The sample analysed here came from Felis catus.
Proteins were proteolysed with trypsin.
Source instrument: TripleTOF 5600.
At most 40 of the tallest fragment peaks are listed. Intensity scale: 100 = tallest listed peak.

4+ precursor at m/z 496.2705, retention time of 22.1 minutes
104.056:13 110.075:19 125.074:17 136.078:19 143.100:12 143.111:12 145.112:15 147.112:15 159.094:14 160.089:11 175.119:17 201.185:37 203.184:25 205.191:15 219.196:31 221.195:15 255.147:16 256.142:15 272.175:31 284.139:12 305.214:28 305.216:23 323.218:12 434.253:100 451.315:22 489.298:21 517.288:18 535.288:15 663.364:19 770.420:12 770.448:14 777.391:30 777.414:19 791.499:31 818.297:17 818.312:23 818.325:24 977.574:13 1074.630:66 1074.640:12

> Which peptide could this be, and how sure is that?
[+304.2054]-ETQNMPWSK[+304.2054]PR
Match probability: 0.99

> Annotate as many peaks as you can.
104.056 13 unassigned
110.075 19 unassigned
125.074 17 unassigned
136.078 19 unassigned
143.100 12 unassigned
143.111 12 unassigned
145.112 15 unassigned
147.112 15 unassigned
159.094 14 Imm-W
160.089 11 unassigned
175.119 17 y1
201.185 37 unassigned
203.184 25 unassigned
205.191 15 unassigned
219.196 31 unassigned
221.195 15 unassigned
255.147 16 y2-NH3
256.142 15 unassigned
272.175 31 y2
284.139 12 unassigned
305.214 28 cleaved tag
305.216 23 unassigned
323.218 12 unassigned
434.253 100 b1
451.315 22 unassigned
489.298 21 y5(2+)
517.288 18 b2-H2O
535.288 15 unassigned
663.364 19 b3
770.420 12 unassigned
770.448 14 unassigned
777.391 30 unassigned
777.414 19 b4
791.499 31 y4
818.297 17 unassigned
818.312 23 unassigned
818.325 24 unassigned
977.574 13 y5
1074.630 66 unassigned
1074.640 12 y6